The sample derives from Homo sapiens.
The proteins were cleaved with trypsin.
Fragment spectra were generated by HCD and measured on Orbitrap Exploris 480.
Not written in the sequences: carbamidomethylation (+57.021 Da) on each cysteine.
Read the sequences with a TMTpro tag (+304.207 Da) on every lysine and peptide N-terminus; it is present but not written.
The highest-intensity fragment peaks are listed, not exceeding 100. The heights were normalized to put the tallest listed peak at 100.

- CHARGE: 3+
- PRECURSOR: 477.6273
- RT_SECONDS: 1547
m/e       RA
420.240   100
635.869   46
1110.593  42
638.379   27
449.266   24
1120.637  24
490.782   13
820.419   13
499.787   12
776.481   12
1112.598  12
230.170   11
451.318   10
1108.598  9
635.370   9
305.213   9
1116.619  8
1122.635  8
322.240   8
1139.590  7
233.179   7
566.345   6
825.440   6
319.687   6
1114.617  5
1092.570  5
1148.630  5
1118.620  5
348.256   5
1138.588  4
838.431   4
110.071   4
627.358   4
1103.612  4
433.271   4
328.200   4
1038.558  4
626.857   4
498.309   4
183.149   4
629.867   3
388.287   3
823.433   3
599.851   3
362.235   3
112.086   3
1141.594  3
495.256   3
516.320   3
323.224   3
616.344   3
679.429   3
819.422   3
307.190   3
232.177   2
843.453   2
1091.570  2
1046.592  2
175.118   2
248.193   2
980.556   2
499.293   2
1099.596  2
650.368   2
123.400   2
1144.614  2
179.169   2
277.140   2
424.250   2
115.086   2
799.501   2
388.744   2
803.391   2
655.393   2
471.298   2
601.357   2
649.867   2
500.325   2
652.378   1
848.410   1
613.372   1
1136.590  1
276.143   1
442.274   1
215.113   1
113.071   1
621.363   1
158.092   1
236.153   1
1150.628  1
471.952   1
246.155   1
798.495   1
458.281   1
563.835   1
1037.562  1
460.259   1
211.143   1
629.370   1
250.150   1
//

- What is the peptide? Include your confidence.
  GHRPLDK, 98%

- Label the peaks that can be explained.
  110.071 [H immonium], 112.086 [R-NH3 immonium], 250.150 [b2²⁺], 305.213 [cleaved tag], 319.687 [b3-NH3²⁺], 328.200 [b3²⁺], 362.235 [b1], 388.744 [y4²⁺], 433.271 [b5²⁺], 451.318 [y1], 458.281 [y5-NH3²⁺], 471.298 [a2], 471.952 [precursor-NH3³⁺], 490.782 [b6²⁺], 499.293 [b2], 566.345 [y2], 655.393 [b3], 679.429 [y3], 776.481 [y4], 980.556 [b6]

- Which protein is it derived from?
  Fibrinogen beta chain (FGB, P02675), residues 45 to 51.

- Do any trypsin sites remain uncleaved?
  Missed cleavages: none.

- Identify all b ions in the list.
  b1, b2, b3, b5 and b6.